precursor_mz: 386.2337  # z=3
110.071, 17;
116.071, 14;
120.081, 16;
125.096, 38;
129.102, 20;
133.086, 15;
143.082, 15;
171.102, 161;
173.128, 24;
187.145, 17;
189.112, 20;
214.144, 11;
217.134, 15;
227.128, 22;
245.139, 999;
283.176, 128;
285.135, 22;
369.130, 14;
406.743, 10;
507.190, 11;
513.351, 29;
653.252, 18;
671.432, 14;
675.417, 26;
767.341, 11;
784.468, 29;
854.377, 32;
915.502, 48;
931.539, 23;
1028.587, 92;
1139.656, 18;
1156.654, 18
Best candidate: KPFGDVPRKL (strong, 90%)
Theoretical neutral mass: 1155.6764 Da
Explained intensity: 10%
Bonds covered: 4 of 9
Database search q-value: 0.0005
Annotation: y4 513.351, y7 784.468, y8 931.539, y9 1028.587, imm. F 120.081

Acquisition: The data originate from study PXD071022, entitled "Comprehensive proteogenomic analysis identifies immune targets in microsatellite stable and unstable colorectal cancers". Sample: Homo sapiens. Sample details: material: primary tumor tissue (colon); clinical group: gastrointestinal stromal tumor; extract: HLA class I peptides (W6/32 immunoprecipitation). Digestion enzyme: none used. The measurements were made on Orbitrap Ascend.